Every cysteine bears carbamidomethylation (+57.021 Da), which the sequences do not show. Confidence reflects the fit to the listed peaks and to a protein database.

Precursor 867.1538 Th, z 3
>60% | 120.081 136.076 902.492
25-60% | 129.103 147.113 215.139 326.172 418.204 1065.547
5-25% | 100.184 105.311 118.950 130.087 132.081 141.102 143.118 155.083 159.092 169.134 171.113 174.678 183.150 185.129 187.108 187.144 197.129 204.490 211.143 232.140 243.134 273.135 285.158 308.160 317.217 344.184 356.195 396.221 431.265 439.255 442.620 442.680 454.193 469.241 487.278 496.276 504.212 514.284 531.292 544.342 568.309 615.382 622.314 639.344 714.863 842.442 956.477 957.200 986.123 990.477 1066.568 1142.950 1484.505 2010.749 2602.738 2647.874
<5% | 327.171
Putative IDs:
* EITIGIVAPLSGNVAVYGTEALNGIK, 90%
Modified residues: none
Monoisotopic mass: 2598.4269 Da
Precursor mass error: +4.9 ppm
Intensity explained: 54%
Bond coverage: 10 of 25
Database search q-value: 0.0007
Neutral mass: 2598.440 Da
Order not shown by the fragments: E1-I2, I4-G5, I6-V16, G18-E20, G24-I25
Peak annotations: y1-H2O (129.103) | y1-NH3 (130.087) | Y immonium (136.076) | internal IG-CO (143.118) | y1 (147.113) | internal IG (171.113) | internal PL-CO (183.150) | internal AL (185.129) | internal PL (211.143) | a2 (215.139) | b2 (243.134) | y3 (317.217) | b3-H2O (326.172) | b3 (344.184) | internal ALNG (356.195) | y4 (431.265) | b4-H2O (439.255) | internal PLSGN (469.241) | b5-H2O (496.276) | b5 (514.284) | y5 (544.342) | internal PLSGNV (568.309) | y6 (615.382) | y9 (902.492) | y10 (1065.547)

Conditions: Conditions of this sample: material: cell pellet. Digested with trypsin. The experiment used Q Exactive as its mass spectrometer.